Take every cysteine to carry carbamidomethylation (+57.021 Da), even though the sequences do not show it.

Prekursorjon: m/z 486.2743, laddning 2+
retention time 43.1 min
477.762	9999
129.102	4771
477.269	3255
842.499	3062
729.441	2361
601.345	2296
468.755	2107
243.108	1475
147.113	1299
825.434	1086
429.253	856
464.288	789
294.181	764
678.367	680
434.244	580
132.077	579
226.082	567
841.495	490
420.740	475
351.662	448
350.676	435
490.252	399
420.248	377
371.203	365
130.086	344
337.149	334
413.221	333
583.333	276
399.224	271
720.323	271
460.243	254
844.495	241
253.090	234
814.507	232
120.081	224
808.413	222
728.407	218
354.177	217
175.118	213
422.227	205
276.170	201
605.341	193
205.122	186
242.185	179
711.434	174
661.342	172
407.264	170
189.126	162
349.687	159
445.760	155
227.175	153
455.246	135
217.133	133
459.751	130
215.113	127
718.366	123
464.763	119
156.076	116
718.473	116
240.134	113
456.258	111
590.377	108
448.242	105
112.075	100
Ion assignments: {"y1 +K": 147.113, "y2 +F": 294.181, "y3 +L": 407.264, "y4 +G": 464.288, "y5 +H": 601.345, "y6 +K": 729.441, "y7^2 +Q": 429.253, "b2 +NQ": 243.108, "b3 +K": 371.203, "b6 +HGL": 678.367, "b7 +F": 825.434, "b7^2": 413.221, "y1-H2O": 129.102, "y1-NH3": 130.086, "y2-H2O": 276.170, "y7-NH3^2": 420.740, "b2-NH3": 226.082, "b3-NH3": 354.177, "b4-H2O": 490.252, "b6-NH3": 661.342, "b7-NH3": 808.413, "a2": 215.113, "p-H2O^2": 477.269, "p-NH3^2": 477.762, "immonium F": 120.081}
Possible peptides:
#1 NQKHGLFK (prob. 99%)
Molecular formula: C44H70N14O11
Share of listed intensity explained: 71%
Backbone bonds with an ion: 7 of 7

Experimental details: The sample: run type: standard. Dissociation method: HCD. The sample consists of synthetic peptides.